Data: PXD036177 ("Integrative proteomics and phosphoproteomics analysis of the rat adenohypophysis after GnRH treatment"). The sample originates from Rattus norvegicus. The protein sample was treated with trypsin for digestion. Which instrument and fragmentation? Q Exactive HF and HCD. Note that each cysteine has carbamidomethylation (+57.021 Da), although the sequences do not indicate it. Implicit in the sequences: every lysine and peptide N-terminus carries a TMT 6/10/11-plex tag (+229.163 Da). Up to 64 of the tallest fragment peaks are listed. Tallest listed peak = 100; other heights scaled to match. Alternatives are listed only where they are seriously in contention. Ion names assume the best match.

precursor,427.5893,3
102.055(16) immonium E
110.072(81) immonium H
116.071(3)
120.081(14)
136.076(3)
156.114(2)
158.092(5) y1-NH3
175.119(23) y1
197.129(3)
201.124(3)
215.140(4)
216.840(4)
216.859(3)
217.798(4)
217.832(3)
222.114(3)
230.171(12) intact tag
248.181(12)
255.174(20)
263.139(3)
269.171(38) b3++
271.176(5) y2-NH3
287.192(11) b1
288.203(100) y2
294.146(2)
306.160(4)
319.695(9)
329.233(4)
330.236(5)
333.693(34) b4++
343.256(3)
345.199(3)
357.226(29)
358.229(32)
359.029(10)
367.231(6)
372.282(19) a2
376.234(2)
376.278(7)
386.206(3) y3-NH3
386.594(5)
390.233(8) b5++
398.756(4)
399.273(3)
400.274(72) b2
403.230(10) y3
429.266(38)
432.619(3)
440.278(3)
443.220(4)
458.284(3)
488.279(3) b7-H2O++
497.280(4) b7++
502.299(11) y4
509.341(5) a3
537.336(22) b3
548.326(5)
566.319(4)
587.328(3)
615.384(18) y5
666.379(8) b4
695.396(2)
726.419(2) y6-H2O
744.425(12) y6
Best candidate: GIHELVDIR
Confidence in the match: secure
Mods: only the fixed ones
Precursor error: +0.7 ppm
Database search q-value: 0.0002
Protein match: Bromodomain containing 8 (Brd8, A0A8I6ATL0)
Protein's organism: Rattus norvegicus
Observed mass: 1279.746 Da
Order not fixed by the main ion series: none